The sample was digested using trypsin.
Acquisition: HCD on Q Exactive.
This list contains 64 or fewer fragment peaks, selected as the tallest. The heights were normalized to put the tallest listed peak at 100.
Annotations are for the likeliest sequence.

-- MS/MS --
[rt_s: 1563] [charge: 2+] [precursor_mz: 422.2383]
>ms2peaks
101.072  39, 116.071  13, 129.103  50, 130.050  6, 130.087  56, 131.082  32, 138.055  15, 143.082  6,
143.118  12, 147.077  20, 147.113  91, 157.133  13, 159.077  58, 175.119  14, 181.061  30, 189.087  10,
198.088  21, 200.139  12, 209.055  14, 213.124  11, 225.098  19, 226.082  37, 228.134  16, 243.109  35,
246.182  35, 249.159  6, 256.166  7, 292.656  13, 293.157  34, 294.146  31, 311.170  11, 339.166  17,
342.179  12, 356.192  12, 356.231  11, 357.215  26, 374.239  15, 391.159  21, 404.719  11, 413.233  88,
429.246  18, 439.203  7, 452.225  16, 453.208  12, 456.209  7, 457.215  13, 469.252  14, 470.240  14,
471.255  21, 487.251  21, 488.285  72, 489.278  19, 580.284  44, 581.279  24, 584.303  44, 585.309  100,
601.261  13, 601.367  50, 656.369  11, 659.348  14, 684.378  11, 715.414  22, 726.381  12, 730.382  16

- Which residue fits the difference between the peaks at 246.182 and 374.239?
  The residue matching the gap of 128.057 is glutamine (Q), residue mass 128.059.

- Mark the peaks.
  147.113: y1, 413.233: prec-H2O++, 488.285: y4, 130.087: y1-NH3, 129.103: y1-H2O, 601.367: y5, 580.284: b5-H2O, 101.072: a1, 226.082: b2-NH3, 243.109: b2, 246.182: y2, 357.215: y3-NH3, 715.414: y6, 471.255: y4-NH3, 225.098: b2-H2O, 339.166: b3-NH3, 228.134: internal NL, 452.225: b4-H2O, 374.239: y3, 470.240: b4, 453.208: b4-NH3, 356.192: b3, 342.179: internal NLN, 200.139: internal NL-CO, 356.231: y3-H2O

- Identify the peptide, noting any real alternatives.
  1. QNLNQVK (0.99)

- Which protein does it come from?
  Eukaryotic translation initiation factor 3 subunit M (EIF3M, Q5ZJ64, Gallus gallus), residues 359 to 365.

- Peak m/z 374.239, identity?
  The peak at m/z 374.239 is the ion y3, which here means the last 3 residues (QVK), charge 1+.

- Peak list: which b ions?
  b2, b3 and b4.